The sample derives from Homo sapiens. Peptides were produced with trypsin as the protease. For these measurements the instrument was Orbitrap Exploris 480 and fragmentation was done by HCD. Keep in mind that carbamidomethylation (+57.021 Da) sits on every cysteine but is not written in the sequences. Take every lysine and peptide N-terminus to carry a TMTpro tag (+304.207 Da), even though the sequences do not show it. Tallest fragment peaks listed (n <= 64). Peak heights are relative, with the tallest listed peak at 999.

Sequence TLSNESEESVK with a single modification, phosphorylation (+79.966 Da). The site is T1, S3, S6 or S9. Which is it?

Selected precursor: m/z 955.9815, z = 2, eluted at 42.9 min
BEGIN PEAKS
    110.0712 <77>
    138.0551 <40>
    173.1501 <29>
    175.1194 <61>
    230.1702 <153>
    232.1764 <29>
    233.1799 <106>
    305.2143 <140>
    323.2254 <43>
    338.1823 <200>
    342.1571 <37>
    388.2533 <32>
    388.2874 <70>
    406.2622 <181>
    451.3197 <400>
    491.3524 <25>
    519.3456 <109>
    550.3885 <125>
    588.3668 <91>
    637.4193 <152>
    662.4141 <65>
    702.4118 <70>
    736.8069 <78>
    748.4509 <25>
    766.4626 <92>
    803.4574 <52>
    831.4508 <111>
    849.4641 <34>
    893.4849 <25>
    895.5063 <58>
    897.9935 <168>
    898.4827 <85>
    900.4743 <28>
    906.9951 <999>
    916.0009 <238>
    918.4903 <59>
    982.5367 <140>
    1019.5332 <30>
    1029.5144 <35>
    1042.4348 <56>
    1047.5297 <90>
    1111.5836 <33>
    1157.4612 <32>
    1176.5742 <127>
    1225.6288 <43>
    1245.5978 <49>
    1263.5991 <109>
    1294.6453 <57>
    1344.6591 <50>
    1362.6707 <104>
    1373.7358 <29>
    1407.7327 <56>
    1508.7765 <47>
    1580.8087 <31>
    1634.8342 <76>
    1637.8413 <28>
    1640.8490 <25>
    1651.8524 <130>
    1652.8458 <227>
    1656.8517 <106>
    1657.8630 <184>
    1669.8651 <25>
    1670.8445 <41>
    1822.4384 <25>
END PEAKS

b1 at 406.2622 and b2 at 519.3456 will fit S3 but will not fit T1. S3 accounts for y6 at 982.5367, y7 at 1111.5836 and y8 at 1225.6288, which S6 cannot do. y3 at 637.4193, y4 at 766.4626 and y6 at 982.5367 can be explained by S3 but not by S9. The site turns out to be S3: TLS[Phospho]NESEESVK.

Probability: 0.99
Marked peaks: {"cleaved tag": 305.2143, "b1": 406.2622, "y1": 451.3197, "a2": 491.3524, "b2": 519.3456, "y2": 550.3885, "b3-H3PO4": 588.3668, "y3": 637.4193, "b4-H3PO4": 702.4118, "y4-H2O": 748.4509, "y4": 766.4626, "b5-H3PO4": 831.4508, "y5": 895.5063, "p-H3PO4 2+": 906.9951, "b6-H3PO4": 918.4903, "y6": 982.5367, "b7-H3PO4": 1047.5297, "y7": 1111.5836, "b8-H3PO4": 1176.5742, "y8": 1225.6288, "b9-H3PO4": 1263.5991, "y9-H3PO4": 1294.6453, "b10-H3PO4": 1362.6707, "y10-H3PO4": 1407.7327}